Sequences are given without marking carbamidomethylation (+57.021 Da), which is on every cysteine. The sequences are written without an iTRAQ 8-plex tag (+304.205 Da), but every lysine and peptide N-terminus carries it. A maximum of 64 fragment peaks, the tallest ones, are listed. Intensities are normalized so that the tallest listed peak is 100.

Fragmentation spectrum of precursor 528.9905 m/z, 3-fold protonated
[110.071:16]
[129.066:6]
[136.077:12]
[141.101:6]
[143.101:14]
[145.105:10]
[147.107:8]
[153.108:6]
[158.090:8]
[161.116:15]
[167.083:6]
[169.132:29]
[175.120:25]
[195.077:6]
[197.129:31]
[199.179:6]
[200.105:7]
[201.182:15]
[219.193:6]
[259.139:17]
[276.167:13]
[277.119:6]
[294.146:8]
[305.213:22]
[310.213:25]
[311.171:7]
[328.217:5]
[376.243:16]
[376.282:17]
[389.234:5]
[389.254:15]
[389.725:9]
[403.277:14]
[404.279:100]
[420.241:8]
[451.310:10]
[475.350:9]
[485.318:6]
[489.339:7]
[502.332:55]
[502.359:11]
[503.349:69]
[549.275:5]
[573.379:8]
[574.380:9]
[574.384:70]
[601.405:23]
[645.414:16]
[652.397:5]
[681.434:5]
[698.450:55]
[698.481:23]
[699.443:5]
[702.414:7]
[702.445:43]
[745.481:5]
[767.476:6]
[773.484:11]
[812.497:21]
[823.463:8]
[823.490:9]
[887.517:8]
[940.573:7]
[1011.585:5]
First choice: VVAAGANPVLITR (very strong)
PTMs: only the fixed ones
Chemical formula: C64[13C]7H125N20[15N]O19
Calculated mass: 1583.9666 Da
Mass error: -10.7 ppm
Explained intensity: 71%
Backbone bonds with an ion: 12 of 12
Measured neutral mass: 1583.950 Da
Residues whose order the peaks leave open: none
Fragment matches: 129.07 = internal AG, 158.09 = y1-NH3, 169.13 = internal PV-CO, 175.12 = y1, 197.13 = internal PV, 200.11 = internal AAG, 259.14 = y2-NH3, 276.17 = y2, 305.21 = intact tag, 310.21 = internal PVL, 311.17 = internal NPV, 328.22 = internal LIT, 376.28 = a1, 389.25 = y3, 404.28 = b1, 475.35 = a2, 485.32 = y4-NH3, 502.33 = y4, 503.35 = b2, 574.38 = b3, 601.41 = y5, 645.41 = b4, 681.43 = y6-NH3, 698.45 = y6, 699.44 = y6 isotope, 702.45 = b5, 745.48 = a6, 773.48 = b6, 812.50 = y7, 887.52 = b7, 940.57 = y9, 1011.59 = y10

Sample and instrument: The biological source of the sample is Arachis hypogaea. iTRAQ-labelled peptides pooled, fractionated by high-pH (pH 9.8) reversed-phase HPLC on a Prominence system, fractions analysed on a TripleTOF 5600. The sample: run type: fraction series; material: shell; extract: high-pH reversed-phase peptide fraction; itraq channels: mixed treatment conditions. The digest was prepared with trypsin. For these measurements the instrument was TripleTOF 5600.